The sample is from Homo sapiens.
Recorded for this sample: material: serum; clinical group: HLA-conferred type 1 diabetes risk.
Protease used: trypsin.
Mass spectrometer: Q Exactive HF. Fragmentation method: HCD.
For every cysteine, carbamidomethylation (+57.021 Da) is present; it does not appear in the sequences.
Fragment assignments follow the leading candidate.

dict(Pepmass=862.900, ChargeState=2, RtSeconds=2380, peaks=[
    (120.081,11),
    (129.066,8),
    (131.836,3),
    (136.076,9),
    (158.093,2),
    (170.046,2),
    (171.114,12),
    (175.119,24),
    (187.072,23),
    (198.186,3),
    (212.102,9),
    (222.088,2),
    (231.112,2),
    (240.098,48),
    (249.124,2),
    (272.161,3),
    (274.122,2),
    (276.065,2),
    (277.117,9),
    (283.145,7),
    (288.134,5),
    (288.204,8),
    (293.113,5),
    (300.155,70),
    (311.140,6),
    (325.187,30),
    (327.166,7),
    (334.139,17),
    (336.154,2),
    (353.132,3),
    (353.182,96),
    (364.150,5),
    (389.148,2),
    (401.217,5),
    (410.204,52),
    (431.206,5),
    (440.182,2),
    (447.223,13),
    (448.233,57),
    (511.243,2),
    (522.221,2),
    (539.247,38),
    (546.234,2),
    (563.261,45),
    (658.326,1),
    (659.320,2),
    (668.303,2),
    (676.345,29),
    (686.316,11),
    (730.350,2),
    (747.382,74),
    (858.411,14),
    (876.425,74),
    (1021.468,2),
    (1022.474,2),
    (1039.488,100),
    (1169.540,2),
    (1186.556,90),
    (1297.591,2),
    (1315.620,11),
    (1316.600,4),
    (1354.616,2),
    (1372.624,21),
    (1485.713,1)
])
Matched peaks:
  120.08 imm(F)
  136.08 imm(Y)
  158.09 y1-NH3
  171.11 int LG
  175.12 y1
  187.07 int GE
  212.10 a2
  222.09 b2-H2O
  240.10 b2
  249.12 int EF-CO
  274.12 int CL
  276.07 int DC
  277.12 int EF
  283.15 int FY-CO
  288.20 y2
  293.11 int YE
  300.16 int LGE
  311.14 int FY
  325.19 a3
  334.14 int GEF
  336.15 b3-NH3
  353.18 b3
  364.15 int YEA
  389.15 int LDC
  410.20 b4
  431.21 y3-NH3
  440.18 int EFY
  447.22 int LGEF
  448.23 y3
  511.24 y8-H2O++
  522.22 b5-NH3
  539.25 b5
  546.23 y4-NH3
  563.26 y4
  659.32 y5-NH3
  668.30 b6-H2O
  676.35 y5
  686.32 b6
  730.35 y6-NH3
  747.38 y6
  858.41 y7-H2O
  876.43 y7
  1039.49 y8
  1169.54 y9-NH3
  1186.56 y9
  1297.59 y10-H2O
  1354.62 y11-H2O
  1372.62 y11
  1485.71 y12
Assignment: (pyro)-EQLGEFYEALDCLR - moderate
Neutral mass: 1723.785 Da